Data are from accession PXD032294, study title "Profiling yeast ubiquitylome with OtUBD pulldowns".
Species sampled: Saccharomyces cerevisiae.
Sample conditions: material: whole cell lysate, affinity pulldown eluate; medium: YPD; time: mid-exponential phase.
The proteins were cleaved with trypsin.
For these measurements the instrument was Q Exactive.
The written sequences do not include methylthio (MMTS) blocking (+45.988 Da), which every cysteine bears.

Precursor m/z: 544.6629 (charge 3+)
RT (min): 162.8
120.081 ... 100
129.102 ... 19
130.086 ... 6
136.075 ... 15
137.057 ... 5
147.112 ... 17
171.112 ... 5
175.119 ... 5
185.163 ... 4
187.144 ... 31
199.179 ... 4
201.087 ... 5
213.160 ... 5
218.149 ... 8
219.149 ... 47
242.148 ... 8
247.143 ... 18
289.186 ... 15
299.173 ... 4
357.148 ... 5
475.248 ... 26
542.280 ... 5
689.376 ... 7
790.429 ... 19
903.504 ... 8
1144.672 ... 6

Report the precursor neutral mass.
Evaluating 3 × (m/z − 1.00728) gives 1630.967 Da.

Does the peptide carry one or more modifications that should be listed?
No, none to report.

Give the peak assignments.
ion	m/z
immonium F	120.08
y1-H2O	129.10
y1-NH3	130.09
y1	147.11
VL-CO internal	185.16
VL internal	213.16
y2	218.15
a2	219.15
LQ internal	242.15
b2	247.14
y3	289.19
y5	475.25
y7	689.38
y8	790.43
y9	903.50
y11	1144.67

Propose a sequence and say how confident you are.
FVLQKLLTTIADAAK 0.99